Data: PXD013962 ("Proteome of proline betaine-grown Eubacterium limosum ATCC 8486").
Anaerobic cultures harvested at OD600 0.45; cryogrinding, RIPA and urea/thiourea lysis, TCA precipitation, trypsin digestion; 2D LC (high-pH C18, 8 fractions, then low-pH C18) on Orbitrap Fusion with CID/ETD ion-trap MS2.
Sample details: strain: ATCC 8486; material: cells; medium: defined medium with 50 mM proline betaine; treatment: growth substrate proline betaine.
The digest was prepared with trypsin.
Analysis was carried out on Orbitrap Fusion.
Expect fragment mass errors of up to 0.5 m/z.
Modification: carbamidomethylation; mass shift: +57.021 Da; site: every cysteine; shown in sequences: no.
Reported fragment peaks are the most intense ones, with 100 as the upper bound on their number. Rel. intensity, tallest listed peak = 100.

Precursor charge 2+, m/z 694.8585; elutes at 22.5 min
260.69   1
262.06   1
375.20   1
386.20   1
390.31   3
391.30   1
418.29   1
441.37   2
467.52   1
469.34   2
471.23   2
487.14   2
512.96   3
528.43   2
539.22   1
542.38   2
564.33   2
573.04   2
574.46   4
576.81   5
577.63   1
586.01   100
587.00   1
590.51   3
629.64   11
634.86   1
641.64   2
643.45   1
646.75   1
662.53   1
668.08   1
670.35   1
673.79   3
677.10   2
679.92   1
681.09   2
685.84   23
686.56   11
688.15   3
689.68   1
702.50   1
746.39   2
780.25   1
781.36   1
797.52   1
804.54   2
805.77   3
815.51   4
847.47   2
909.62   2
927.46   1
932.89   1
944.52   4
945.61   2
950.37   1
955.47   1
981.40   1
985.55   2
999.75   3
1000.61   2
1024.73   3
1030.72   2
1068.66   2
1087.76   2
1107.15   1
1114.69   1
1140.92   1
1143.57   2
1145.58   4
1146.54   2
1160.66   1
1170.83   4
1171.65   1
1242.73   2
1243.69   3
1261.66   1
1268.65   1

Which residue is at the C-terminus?
That is lysine (K).

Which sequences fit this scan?
MSPEELQAIKDK (confidence 99%)

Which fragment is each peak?
390.31 y3, 528.43 y9-H2O^2, 586.01 y10^2, 629.64 y11^2, 685.84 prec-H2O^2, 944.52 y8, 945.61 y8 iso1, 999.75 b9, 1000.61 b9 iso1, 1170.83 y10, 1171.65 y10 iso1

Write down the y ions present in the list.
y3, y8, y10 and y11.

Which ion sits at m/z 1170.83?
At m/z 1170.83 the ion is y10, which denotes the last 10 residues (PEELQAIKDK), charge 1+.